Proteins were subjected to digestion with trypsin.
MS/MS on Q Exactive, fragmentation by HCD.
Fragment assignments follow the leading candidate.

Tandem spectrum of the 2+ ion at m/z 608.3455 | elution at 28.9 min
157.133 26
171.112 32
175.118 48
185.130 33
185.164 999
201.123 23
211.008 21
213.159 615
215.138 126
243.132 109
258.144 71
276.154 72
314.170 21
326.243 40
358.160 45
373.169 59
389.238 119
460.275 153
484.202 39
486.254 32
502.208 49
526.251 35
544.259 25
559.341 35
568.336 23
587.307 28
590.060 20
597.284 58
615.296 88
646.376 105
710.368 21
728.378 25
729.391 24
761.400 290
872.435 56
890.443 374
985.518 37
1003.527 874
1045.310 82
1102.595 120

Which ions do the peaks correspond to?
185.16 [a2] | 1003.53 [y9] | 213.16 [b2] | 890.44 [y8] | 761.40 [y7] | 460.28 [y4] | 215.14 [int. LE-CO] | 1102.60 [y10] | 389.24 [y3] | 243.13 [int. LE] | 646.38 [y6] | 276.15 [y2] | 258.14 [y2-H2O] | 373.17 [int. DSVA] | 872.44 [y8-H2O] | 358.16 [int. LED] | 326.24 [b3] | 985.52 [y9-H2O] | 559.34 [y5] | 171.11 [int. VA] | 314.17 [int. AIE]

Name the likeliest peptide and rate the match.
IVLEDSVAIEK (very strong)

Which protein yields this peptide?
phosphoribosylformylglycinamidine synthase (LOC104236313, A0A1U7XCC3, Nicotiana sylvestris), residues 680 to 690; number of other genes with the same peptide: 2.